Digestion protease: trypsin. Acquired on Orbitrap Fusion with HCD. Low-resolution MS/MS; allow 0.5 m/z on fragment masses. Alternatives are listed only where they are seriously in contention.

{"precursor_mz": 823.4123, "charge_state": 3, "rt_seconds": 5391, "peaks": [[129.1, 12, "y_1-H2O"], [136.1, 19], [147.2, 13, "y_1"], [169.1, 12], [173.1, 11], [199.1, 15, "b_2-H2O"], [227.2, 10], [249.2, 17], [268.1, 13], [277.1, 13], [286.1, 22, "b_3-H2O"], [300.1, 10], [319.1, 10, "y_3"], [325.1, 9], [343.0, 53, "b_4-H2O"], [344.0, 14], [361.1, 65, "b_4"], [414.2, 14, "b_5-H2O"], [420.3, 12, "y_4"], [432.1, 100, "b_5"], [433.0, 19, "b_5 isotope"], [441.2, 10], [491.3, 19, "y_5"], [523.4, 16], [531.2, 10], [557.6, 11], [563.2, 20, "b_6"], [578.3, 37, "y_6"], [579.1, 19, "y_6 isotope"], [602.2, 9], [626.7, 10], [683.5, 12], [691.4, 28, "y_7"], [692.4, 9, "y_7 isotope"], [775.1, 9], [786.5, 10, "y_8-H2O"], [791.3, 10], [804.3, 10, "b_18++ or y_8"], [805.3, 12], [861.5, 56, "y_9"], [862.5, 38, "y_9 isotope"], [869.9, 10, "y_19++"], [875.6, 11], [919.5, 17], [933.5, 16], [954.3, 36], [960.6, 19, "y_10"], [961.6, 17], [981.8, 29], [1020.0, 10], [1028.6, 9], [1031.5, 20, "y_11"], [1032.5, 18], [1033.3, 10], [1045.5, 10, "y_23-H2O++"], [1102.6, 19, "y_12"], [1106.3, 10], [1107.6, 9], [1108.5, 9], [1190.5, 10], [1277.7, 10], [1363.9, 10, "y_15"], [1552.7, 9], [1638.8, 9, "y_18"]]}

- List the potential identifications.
  (ac)-SSSGAMPAVSSTSSSAAVGILSATTAK
Confidence: 0.99

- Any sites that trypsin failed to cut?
  No, none.